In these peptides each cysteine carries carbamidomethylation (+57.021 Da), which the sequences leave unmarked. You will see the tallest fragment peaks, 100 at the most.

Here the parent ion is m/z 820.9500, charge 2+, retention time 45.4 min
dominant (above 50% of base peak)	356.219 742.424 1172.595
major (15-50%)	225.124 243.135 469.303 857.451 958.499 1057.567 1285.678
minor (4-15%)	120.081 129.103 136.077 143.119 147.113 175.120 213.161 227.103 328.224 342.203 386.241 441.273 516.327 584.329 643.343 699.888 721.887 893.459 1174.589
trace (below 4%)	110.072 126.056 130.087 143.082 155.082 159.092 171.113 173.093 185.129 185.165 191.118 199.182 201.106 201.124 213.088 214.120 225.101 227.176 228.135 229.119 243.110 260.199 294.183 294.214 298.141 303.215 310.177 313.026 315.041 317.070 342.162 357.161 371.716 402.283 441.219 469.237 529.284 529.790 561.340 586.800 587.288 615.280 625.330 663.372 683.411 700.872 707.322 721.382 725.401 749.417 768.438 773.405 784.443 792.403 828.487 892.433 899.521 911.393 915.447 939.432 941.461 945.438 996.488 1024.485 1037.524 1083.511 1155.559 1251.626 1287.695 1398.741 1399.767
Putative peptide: [+42.0106]-TVLLDVTDPENVKR
Reliability: very strong, 99%
Also possible: -
Modifications: acetylation on the N-terminus
Chemical formula: C71H121N19O25
Monoisotopic mass: 1639.8781 Da
Matched intensity: 78%
Bond coverage: 12 of 13
Source protein: Dehydrogenase/reductase SDR family member 9 (DHRS9, Q9BPW9)
Residues: 79-92
Taxon: Homo sapiens
Peak labels:
- 175.12: y1+
- 303.22: y2+
- 402.28: y3+
- 516.33: y4+
- 742.42: y6+
- 857.45: y7+
- 958.50: y8+
- 1057.57: y9+
- 529.28: y9++
- 1172.60: y10+
- 586.80: y10++
- 1285.68: y11+
- 643.34: y11++
- 699.89: y12++
- 749.42: y13++
- 243.14: b2+
- 356.22: b3+
- 469.30: b4+
- 584.33: b5+
- 784.44: b7+
- 725.40: y6-NH3+
- 1155.56: y10-NH3+
- 225.12: b2-H2O+
- 328.22: a3+
- 185.17: internal-VL-CO
- 199.18: internal-LL-CO
- 201.12: internal-VT
- 213.09: internal-DP
- 213.16: internal-VL
- 214.12: internal-NV
- 227.10: internal-PE
- 227.18: internal-LL
- 229.12: internal-LD
- 342.20: internal-LLD
- 441.27: internal-VLLD

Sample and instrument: The sample was taken from Homo sapiens. The peptides come from proteins digested with trypsin. Frag. method: HCD.